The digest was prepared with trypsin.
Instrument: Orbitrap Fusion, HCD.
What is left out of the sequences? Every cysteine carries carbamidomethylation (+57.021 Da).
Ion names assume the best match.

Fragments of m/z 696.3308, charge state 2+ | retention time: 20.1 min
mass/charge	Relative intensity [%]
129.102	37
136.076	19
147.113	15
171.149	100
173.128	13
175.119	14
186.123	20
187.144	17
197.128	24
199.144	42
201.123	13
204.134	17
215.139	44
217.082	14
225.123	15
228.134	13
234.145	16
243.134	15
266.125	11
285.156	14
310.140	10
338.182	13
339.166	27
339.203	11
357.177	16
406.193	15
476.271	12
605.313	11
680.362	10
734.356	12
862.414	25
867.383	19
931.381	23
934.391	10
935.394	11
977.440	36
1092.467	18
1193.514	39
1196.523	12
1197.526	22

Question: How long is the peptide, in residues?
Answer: A total of 13 residues.

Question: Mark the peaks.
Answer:
m/z 129.102: y1-H2O
m/z 147.113: y1
m/z 171.149: a2
m/z 199.144: b2
m/z 234.145: y2
m/z 476.271: y4
m/z 605.313: y5
m/z 734.356: y6
m/z 862.414: y8
m/z 977.440: y9
m/z 1092.467: y10
m/z 1193.514: y11

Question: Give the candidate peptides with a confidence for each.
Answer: VVTDN[Deamidated]GAEELESK - firm, 99%

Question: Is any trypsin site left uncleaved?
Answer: None were missed.

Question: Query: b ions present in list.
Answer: b2.

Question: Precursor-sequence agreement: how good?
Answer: Calc. m/z 696.3305, error +0.5 ppm.

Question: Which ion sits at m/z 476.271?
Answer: Ion: y4. m/z: 476.271. Corresponds to the last 4 residues (LESK), charge 1+.